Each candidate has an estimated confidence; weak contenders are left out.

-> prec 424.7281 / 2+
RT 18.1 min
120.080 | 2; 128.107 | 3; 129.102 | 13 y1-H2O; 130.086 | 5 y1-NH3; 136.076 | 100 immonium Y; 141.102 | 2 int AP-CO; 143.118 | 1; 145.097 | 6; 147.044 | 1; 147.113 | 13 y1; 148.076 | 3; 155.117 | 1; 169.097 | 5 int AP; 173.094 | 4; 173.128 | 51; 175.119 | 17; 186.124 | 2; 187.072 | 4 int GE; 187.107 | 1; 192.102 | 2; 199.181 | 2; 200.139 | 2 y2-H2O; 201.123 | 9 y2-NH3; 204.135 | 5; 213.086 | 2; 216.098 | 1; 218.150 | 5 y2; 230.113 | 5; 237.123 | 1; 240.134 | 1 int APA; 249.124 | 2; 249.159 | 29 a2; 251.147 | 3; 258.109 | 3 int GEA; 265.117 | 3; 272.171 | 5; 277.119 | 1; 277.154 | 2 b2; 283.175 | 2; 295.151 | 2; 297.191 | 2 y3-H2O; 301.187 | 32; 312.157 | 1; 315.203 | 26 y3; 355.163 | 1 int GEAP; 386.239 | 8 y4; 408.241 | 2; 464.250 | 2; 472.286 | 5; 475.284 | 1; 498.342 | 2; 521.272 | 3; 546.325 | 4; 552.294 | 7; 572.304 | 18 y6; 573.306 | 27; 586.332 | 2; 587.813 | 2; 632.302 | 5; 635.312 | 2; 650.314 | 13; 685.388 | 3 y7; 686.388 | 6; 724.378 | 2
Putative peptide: YIGEAPAK
Confidence: 99%
Precursor mass error: -2.7 ppm
Explained intensity: 50%
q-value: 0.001
Measured neutral mass: 847.442 Da
Peptide ends: one end was not made by the enzyme
Residues the ladder does not order: G3-E4

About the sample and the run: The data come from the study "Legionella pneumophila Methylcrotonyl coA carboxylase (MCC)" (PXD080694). Species in the dataset: Legionella pneumophila subsp. pneumophila and Legionella pneumophila subsp. pneumophila str. Philadelphia 1. StrepXT affinity purification, SDS-PAGE, gel band excision, digestion, LC-MS/MS on Orbitrap Exploris 240. Sample details: strain: Philadelphia 1 (ATCC 33152); extract: StrepXT affinity purification, SDS-PAGE gel band. Digest: trypsin. Recorded on Orbitrap Exploris 240.